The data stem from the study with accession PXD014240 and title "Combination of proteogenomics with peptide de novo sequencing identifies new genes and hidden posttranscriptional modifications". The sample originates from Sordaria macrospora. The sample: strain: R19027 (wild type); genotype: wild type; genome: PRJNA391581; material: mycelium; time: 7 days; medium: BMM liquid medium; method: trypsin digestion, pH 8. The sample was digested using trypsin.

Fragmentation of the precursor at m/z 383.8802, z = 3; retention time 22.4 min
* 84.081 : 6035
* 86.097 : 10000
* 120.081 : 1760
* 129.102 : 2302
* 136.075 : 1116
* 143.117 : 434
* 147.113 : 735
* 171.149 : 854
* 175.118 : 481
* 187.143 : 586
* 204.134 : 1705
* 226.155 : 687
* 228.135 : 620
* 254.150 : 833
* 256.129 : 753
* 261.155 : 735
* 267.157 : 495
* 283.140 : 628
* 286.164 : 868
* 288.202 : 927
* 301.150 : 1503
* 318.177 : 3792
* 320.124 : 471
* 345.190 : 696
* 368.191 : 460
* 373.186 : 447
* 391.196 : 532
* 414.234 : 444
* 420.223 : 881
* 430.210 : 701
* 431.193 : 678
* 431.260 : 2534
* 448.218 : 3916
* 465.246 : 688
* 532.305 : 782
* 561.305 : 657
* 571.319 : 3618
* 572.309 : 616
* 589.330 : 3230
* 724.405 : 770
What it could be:
* KFDGIGTINGK - firm
Precursor error: -0.2 ppm
Explained intensity: 80%
Backbone bonds with an ion: 8 of 10
Protein's organism: Sordaria macrospora
Neutral mass: 1148.619 Da
Annotated peaks: imm K-NH3 = 84.081, imm L/I = 86.097, imm F = 120.081, y1-H2O = 129.102, y1 = 147.113, y2 = 204.134, internal IN = 228.135, y6-H2O++ = 286.164, y3-NH3 = 301.150, y3 = 318.177, internal FDG = 320.124, b3-H2O = 373.186, b3 = 391.196, y4-NH3 = 414.234, a4 = 420.223, b4-H2O = 430.210, b4-NH3 = 431.193, y4 = 431.260, b4 = 448.218, y5 = 532.305, b5 = 561.305, y6-H2O = 571.319, y6 = 589.330